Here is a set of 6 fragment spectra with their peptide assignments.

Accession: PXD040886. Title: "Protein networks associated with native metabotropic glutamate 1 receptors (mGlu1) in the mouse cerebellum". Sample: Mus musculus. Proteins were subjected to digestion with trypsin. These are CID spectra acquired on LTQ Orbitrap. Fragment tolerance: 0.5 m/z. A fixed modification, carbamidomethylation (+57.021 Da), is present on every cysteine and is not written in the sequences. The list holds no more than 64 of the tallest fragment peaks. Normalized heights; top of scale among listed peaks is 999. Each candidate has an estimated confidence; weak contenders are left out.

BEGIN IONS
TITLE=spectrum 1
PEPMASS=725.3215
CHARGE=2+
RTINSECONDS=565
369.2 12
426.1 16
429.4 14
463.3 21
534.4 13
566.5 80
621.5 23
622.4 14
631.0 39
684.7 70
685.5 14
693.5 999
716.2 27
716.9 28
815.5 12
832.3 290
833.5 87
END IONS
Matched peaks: [(832.3, "y8"), (833.5, "y8 isotope"), (566.5, "y12++"), (631.0, "y13++"), (621.5, "y6"), (463.3, "y4"), (534.4, "y5")]
Likeliest peptide: (ac)-M(ox)EGGGKPNSASNSR
Confidence in the match: 90%

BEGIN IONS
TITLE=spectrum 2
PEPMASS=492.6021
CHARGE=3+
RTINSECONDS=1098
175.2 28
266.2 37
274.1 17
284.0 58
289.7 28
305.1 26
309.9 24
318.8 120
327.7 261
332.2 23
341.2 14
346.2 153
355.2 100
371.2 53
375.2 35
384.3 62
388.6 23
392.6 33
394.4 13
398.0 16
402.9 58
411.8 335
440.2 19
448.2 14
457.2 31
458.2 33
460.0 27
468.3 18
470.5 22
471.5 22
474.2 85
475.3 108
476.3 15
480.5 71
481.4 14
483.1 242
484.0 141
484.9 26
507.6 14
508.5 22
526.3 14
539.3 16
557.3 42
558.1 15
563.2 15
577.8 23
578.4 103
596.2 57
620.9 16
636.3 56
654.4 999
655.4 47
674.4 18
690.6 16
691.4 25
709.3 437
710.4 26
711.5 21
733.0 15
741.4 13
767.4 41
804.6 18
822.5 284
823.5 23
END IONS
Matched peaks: [(654.4, "y6"), (709.3, "b7"), (411.8, "b8++"), (822.5, "b8"), (327.7, "y6++"), (346.2, "b7-H2O++"), (475.3, "y9-H2O++"), (578.4, "b6-H2O"), (355.2, "b7++"), (284.0, "y2"), (596.2, "b6"), (636.3, "y6-H2O"), (655.4, "y6 isotope"), (557.3, "y5"), (767.4, "y7"), (710.4, "b7 isotope"), (823.5, "b8 isotope")]
Likeliest peptide: RAPSPSLLPASDHK
Confidence in the match: 99%

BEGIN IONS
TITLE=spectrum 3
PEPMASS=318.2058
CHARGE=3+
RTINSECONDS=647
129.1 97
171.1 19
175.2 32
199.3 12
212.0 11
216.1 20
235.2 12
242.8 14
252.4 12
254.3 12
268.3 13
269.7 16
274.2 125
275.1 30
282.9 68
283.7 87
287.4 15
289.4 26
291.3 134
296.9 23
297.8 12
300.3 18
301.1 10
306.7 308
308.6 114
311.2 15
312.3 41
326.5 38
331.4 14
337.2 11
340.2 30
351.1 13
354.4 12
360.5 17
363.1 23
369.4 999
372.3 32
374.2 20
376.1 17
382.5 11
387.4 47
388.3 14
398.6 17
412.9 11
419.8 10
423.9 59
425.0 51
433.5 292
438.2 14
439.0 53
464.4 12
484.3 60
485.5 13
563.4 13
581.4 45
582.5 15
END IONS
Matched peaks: [(369.4, "y6++"), (433.5, "y7++"), (291.3, "y5++"), (274.2, "y2"), (283.7, "b5++"), (484.3, "y4"), (387.4, "y3"), (581.4, "y5"), (175.2, "y1"), (372.3, "b3"), (340.2, "b6++"), (216.1, "b2"), (582.5, "y5 isotope"), (388.3, "y3 isotope")]
Likeliest peptide: SKRPPLVR
Confidence in the match: 99%

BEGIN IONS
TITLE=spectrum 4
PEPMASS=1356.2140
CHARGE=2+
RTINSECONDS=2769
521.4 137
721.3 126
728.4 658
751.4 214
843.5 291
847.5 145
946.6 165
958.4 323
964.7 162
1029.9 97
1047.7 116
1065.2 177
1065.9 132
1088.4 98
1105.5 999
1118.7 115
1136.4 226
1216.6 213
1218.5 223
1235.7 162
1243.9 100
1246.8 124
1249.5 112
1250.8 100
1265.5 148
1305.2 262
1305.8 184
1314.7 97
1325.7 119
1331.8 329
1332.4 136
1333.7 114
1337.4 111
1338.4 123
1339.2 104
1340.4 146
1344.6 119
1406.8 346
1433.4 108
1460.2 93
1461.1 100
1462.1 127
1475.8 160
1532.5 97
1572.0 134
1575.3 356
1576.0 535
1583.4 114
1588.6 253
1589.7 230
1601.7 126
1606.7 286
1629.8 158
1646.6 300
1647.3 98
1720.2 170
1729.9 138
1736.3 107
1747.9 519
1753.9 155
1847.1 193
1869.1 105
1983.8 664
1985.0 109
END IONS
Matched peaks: [(1105.5, "y9"), (1983.8, "b21"), (728.4, "y6"), (1576.0, "y14"), (1747.9, "y16"), (1406.8, "b16"), (1331.8, "b15-H2O"), (958.4, "y8"), (1646.6, "y15"), (843.5, "y7"), (1606.7, "b18"), (1136.4, "b13"), (1218.5, "y10"), (1847.1, "y17"), (1305.8, "y11"), (946.6, "b11-H2O"), (964.7, "b11"), (1475.8, "b17-H2O"), (1753.9, "b19"), (847.5, "b10-H2O"), (1729.9, "y16-H2O"), (1344.6, "y12-H2O"), (1047.7, "b12-H2O"), (1118.7, "b13-H2O"), (1249.5, "y24++"), (1985.0, "b21 isotope"), (1869.1, "b20"), (1088.4, "y9-NH3")]
Likeliest peptide: AAAPGTAVLLVTANVGSLFDDPENLQK
Confidence in the match: 90%

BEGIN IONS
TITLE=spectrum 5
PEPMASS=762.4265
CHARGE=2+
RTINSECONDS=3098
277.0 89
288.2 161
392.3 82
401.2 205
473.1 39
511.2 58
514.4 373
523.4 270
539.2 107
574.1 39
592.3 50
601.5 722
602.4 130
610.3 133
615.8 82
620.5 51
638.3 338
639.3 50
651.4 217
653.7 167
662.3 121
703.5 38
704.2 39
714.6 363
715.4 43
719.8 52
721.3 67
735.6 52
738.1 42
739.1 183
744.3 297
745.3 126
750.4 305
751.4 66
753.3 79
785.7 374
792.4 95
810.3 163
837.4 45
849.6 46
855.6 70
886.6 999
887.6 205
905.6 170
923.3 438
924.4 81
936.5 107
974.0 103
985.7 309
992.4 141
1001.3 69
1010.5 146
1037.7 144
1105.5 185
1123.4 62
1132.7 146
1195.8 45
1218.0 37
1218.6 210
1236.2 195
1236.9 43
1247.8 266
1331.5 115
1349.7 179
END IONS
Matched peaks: [(886.6, "y8"), (601.5, "y5"), (923.3, "b8"), (785.7, "y7"), (514.4, "y4"), (714.6, "y6"), (638.3, "b5"), (985.7, "y9"), (1247.8, "y11"), (1218.6, "b11-H2O"), (401.2, "y3"), (887.6, "y8 isotope"), (1105.5, "b10-H2O"), (739.1, "b6"), (1349.7, "b12"), (905.6, "b8-H2O"), (810.3, "b7"), (288.2, "y2"), (1132.7, "y10"), (1010.5, "b9"), (992.4, "b9-H2O"), (610.3, "a5"), (602.4, "y5 isotope"), (539.2, "b4"), (792.4, "b7-H2O"), (277.0, "b2"), (392.3, "b3"), (924.4, "b8 isotope"), (753.3, "precursor-H2O++"), (721.3, "b6-H2O"), (1123.4, "b10"), (511.2, "a4"), (620.5, "b5-H2O"), (639.3, "b5 isotope"), (1236.9, "b11"), (715.4, "y6 isotope")]
Likeliest peptide: FEDFVTALSILLR
Confidence in the match: 99%

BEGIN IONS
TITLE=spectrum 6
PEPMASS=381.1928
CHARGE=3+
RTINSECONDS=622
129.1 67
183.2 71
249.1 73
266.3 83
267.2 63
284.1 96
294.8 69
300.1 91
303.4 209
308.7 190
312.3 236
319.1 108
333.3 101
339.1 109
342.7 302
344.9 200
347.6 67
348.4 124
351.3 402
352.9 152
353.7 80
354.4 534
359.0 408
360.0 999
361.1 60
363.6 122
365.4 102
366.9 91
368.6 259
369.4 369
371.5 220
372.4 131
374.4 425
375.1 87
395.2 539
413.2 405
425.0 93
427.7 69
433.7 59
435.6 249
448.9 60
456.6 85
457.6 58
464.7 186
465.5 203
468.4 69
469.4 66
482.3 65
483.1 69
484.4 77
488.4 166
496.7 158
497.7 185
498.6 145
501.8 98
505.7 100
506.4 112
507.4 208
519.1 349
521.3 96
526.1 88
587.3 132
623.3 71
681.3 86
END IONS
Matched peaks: [(413.2, "y3"), (369.4, "y6++"), (519.1, "b4"), (312.3, "y5++"), (308.7, "b5++"), (497.7, "y8++"), (365.4, "b6++"), (284.1, "y2"), (526.1, "y4"), (623.3, "y5"), (129.1, "y1-H2O"), (433.7, "y7++")]
Likeliest peptide: M(ox)KENPLEHK
Confidence in the match: 99%